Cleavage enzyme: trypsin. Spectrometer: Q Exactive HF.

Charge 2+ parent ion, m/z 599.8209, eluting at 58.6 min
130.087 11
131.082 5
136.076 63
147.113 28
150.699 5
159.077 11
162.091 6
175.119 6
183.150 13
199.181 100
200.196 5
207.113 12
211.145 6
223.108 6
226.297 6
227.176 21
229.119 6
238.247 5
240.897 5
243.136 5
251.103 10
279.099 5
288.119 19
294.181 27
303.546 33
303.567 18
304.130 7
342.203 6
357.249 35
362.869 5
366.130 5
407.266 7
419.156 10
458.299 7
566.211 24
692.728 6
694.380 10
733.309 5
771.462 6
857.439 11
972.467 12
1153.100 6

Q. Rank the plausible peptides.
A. LIDYSAEIFK
How sure: confident, 99%

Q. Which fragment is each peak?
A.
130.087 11 y1-NH3
131.082 5 internal-SA-CO
136.076 63 immonium Y
147.113 28 y1
150.699 5 ?
159.077 11 internal-SA
162.091 6 ?
175.119 6 ?
183.150 13 ?
199.181 100 a2
200.196 5 ?
207.113 12 ?
211.145 6 ?
223.108 6 internal-YS-CO
226.297 6 ?
227.176 21 b2
229.119 6 internal-ID
238.247 5 ?
240.897 5 ?
243.136 5 internal-EI
251.103 10 internal-YS
279.099 5 internal-DY
288.119 19 internal-SAE
294.181 27 y2
303.546 33 ?
303.567 18 ?
304.130 7 ?
342.203 6 b3
357.249 35 ?
362.869 5 ?
366.130 5 internal-DYS
407.266 7 y3
419.156 10 ?
458.299 7 ?
566.211 24 ?
692.728 6 ?
694.380 10 y6
733.309 5 ?
771.462 6 ?
857.439 11 y7
972.467 12 y8
1153.100 6 ?

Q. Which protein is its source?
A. Collagen alpha-1(XXIV) chain (COL24A1, A0A9L0RAM8), residues 1544 to 1553.

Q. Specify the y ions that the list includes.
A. y1, y2, y3, y6, y7 and y8.